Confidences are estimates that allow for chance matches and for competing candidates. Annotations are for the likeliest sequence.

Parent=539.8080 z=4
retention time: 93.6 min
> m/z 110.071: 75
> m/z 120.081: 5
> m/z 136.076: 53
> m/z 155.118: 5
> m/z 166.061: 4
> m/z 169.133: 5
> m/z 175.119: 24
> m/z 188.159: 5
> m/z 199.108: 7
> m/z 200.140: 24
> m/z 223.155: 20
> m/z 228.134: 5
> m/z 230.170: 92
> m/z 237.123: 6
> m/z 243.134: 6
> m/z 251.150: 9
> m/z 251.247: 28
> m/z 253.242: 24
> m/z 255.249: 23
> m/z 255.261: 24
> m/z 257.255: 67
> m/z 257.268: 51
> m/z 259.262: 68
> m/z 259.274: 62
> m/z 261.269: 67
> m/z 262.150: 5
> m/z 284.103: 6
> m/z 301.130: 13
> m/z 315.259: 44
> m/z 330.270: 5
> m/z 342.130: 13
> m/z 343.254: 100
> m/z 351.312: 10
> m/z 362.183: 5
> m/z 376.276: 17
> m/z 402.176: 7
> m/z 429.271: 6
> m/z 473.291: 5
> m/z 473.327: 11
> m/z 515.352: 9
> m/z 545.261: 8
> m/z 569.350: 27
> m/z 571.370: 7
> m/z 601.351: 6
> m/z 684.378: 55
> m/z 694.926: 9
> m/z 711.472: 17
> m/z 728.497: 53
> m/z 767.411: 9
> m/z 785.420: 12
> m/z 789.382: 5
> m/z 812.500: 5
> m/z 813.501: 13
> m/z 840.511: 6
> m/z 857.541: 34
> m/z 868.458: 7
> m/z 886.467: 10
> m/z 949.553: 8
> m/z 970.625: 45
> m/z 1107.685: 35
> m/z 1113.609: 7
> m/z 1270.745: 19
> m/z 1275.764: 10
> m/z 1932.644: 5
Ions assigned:
ion	m/z
H immonium	110.071
Y immonium	136.076
y1	175.119
int HI-CO	223.155
intact tag	230.170
int IE	243.134
int HI	251.150
int YH	301.130
a1	315.259
int PED	342.130
b1	343.254
int TYH	402.176
y5++	429.271
y2-NH3	515.352
b3	569.350
b4	684.378
y4-NH3	711.472
y4	728.497
b5-H2O	767.411
b5	785.420
y5-NH3	840.511
y5	857.541
b6-H2O	868.458
b6	886.467
y6	970.625
y7	1107.685
y8	1270.745
Best hit: [+229.1629]-IPEDTTYHIEPVK[+229.1629]R
ID confidence: very strong
Modified residues: a TMT 6/10/11-plex tag on the N-terminus and a TMT 6/10/11-plex tag on K13 | Molecular formula: C92[13C]8H160N22[15N]2O28 | Bonds covered: 10 of 13 | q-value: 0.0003 | Stretches of unproven order: P2-E3, P11-K13

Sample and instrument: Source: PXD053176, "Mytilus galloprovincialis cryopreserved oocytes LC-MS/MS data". The sample material stems from Mytilus galloprovincialis. The sample: material: oocytes; multiplexed conditions: seawater control, DMSO 1.5 M, ethylene glycol 1.5 M, each cryoprotectant with flash freezing or monitored slow freezing; fraction: 4. The protein sample was treated with trypsin for digestion. Spectrometer: LTQ Orbitrap Elite.